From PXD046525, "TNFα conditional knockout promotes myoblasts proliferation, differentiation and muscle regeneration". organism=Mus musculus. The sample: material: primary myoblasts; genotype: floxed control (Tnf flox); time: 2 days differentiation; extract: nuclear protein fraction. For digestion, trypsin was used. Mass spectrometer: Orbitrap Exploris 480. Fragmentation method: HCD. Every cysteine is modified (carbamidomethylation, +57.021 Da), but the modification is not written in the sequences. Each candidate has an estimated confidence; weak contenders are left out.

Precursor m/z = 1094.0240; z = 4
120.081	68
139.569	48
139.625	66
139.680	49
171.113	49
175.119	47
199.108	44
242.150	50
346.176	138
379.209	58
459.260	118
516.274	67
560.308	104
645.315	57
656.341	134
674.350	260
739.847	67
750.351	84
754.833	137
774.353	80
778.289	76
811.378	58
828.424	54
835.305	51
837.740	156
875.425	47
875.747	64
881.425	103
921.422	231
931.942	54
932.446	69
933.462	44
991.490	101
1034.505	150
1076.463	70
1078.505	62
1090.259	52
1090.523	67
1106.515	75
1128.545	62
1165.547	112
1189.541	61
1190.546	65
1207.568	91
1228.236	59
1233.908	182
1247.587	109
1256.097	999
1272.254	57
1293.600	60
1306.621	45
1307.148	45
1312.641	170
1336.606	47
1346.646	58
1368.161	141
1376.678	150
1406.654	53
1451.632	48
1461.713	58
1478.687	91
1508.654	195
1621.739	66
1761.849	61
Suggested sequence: TPFITNPGYDTEN[Deamidated]GIQLPGTTHQQPSVGQQMIFEEHGFR, likely, 80% / PTFITNPGYDTEN[Deamidated]GIQLPGTTHQQPSVGQQMIFEEHGFR, unlikely, 10%
Observed mass: 4372.067 Da
Fragment annotation, assuming the first:
imm F: 120.081
a(2): 171.113
y(1): 175.119
b(2): 199.108
internal-IQ: 242.150
b(3): 346.176
y(3): 379.209
b(4): 459.260
y(4): 516.274
b(5): 560.308
y(5): 645.315
b(6)-H2O: 656.341
b(6): 674.350
y(12)²⁺: 739.847
y(6): 774.353
b(8): 828.424
y(22)³⁺: 837.740
y(23)³⁺: 875.425
y(15)²⁺: 881.425
y(7): 921.422
b(9): 991.490
y(8): 1034.505
b(10): 1106.515
y(19)²⁺: 1128.545
y(9): 1165.547
b(11)-NH3: 1190.546
b(11): 1207.568
y(33)³⁺: 1233.908
y(22)-NH3²⁺: 1247.587
y(22)²⁺: 1256.097
y(10): 1293.600
b(24)²⁺: 1306.621
y(23)²⁺: 1312.641
b(12): 1336.606
y(24)-NH3²⁺: 1368.161
y(24)²⁺: 1376.678
b(13): 1451.632
y(26)²⁺: 1461.713
y(12): 1478.687
b(14): 1508.654
b(15): 1621.739
y(15): 1761.849